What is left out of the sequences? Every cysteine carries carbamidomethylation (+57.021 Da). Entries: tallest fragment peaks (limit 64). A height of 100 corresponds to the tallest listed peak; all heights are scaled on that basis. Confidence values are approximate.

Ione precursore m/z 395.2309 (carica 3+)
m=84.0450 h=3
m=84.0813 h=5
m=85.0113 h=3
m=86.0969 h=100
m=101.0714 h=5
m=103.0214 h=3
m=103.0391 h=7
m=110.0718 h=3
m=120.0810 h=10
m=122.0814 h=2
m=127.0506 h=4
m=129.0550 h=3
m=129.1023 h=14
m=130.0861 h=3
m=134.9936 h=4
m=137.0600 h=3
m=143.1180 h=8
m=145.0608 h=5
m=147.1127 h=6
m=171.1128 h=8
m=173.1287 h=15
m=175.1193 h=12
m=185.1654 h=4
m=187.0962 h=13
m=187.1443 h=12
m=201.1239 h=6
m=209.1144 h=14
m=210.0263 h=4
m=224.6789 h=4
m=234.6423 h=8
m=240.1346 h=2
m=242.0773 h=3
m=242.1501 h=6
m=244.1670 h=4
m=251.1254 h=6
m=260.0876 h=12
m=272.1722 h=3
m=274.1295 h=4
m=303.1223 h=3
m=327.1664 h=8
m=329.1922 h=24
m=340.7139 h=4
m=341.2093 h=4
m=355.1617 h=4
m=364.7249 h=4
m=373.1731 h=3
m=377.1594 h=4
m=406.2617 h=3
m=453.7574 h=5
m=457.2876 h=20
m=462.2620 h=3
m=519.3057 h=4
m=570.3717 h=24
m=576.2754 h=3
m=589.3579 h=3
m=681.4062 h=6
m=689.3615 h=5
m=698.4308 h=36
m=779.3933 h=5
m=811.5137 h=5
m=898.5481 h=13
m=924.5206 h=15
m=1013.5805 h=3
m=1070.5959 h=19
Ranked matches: {"IGDSIQIKGPR": "99%"}
Formula: C51H90N16O16; Calculated monoisotopic mass: 1182.6721 Da; Matched intensity: 62%; Protein match: NADH-cytochrome b5 reductase 1 (CBR1, P38626); Precursor neutral mass: 1182.671 Da
Peak identities: 84.0450 (imm. Q-NH3), 84.0813 (imm. K-NH3), 86.0969 (imm. L/I), 101.0714 (imm. Q), 143.1180 (a2), 171.1128 (b2), 173.1287 (internal SI-CO), 175.1193 (y1), 201.1239 (internal SI), 242.0773 (internal GDS-H2O), 242.1501 (internal IQ), 260.0876 (internal GDS), 272.1722 (y2), 329.1922 (y3), 341.2093 (y6-NH3^2+), 355.1617 (b4-H2O), 373.1731 (b4), 406.2617 (y7^2+), 457.2876 (y4), 570.3717 (y5), 681.4062 (y6-NH3), 698.4308 (y6), 811.5137 (y7), 898.5481 (y8), 1013.5805 (y9), 1070.5959 (y10)

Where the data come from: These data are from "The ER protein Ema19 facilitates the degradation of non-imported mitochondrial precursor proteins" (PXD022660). The study covers Chlamydomonas reinhardtii and Saccharomyces cerevisiae. Sample details: material: cell lysate; medium: full medium with 2% glucose; extract: GFP-Trap co-immunoprecipitation, on-bead tryptic digest. Protein cleavage by trypsin. Note that the instrument was Q Exactive HF. Fragments with a clear isotope pattern were recalculated as singly charged ions.